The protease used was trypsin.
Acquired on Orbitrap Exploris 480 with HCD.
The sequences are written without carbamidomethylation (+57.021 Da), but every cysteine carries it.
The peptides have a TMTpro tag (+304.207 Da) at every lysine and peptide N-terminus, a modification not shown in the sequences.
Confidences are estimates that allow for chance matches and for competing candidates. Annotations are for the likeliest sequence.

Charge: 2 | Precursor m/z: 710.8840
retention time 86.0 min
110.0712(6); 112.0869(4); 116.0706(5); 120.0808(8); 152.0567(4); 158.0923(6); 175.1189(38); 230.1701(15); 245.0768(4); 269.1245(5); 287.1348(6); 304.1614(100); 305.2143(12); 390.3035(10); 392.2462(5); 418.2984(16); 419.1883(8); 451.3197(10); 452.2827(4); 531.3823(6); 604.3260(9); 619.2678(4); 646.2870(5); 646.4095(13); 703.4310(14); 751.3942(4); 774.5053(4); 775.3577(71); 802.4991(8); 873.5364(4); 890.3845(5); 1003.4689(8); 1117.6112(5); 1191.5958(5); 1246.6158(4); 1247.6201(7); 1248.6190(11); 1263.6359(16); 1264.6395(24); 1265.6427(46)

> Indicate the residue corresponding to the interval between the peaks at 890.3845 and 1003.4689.
The interval measures 113.0844 and matches leucine or isoleucine (L/I), residue mass 113.0841.

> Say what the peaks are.
y(1) = 175.1189, y(2) = 304.1614, y(3) = 419.1883, y(5) = 619.2678, y(7) = 775.3577, y(8) = 890.3845, y(9) = 1003.4689, b(1) = 418.2984, b(2) = 531.3823, b(3) = 646.4095, b(4) = 703.4310, b(5) = 802.4991, b(6) = 873.5364, b(8) = 1117.6112, y(1)-NH3 = 158.0923, y(2)-NH3 = 287.1348, a(1) = 390.3035, a(5) = 774.5053, internal-ED = 245.0768, imm R-NH3 = 112.0869, whole tag = 305.2143

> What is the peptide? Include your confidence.
LLDGVAEDER
Confidence: very high

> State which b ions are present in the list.
b1, b2, b3, b4, b5, b6 and b8.

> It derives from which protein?
Polycystin-2 (PKD2, Q13563), residues 884 to 893.

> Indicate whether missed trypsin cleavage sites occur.
No site was missed.

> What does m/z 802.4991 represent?
At m/z 802.4991 the ion is b(5), which denotes the first 5 residues (LLDGV), charge 1+.